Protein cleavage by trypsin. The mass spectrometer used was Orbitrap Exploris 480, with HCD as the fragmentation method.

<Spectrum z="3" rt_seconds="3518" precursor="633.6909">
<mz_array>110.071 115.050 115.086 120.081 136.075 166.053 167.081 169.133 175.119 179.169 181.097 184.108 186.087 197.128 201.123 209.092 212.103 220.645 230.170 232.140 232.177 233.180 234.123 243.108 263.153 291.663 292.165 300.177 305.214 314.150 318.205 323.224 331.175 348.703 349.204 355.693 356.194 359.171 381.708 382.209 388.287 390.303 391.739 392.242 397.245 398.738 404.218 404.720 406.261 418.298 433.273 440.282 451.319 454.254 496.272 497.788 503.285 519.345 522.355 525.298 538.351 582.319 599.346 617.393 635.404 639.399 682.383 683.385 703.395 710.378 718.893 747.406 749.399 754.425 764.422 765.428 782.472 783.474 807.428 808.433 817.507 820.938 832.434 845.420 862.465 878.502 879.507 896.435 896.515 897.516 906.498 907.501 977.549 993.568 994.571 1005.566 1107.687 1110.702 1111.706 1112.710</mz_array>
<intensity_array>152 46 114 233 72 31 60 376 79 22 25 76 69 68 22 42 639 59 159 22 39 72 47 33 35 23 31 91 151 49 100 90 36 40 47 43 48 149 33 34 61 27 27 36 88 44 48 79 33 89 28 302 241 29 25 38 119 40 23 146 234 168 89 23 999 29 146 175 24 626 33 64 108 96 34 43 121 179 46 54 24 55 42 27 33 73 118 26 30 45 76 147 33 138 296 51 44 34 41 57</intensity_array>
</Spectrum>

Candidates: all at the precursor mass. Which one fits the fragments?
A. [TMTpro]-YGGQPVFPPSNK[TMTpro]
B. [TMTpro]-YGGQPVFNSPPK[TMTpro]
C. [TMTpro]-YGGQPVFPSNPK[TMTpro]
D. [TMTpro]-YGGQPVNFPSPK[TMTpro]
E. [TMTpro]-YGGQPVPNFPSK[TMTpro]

[TMTpro]-YGGQPVPNFPSK[TMTpro] (E).

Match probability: 0.99
Annotated peaks:
mz,ion
451.319,y1
538.351,y2
635.404,y3
318.205,y3++
782.472,y4
391.739,y4++
896.515,y5
993.568,y6
525.298,b2
582.319,b3
710.378,b4
807.428,b5
906.498,b6
617.393,y3-H2O
878.502,y5-H2O
440.282,a1
682.383,a4
243.108,internal-GGQ
359.171,internal-PNF
382.209,internal-GQPV
120.081,Imm-F
136.075,Imm-Y
305.214,intact tag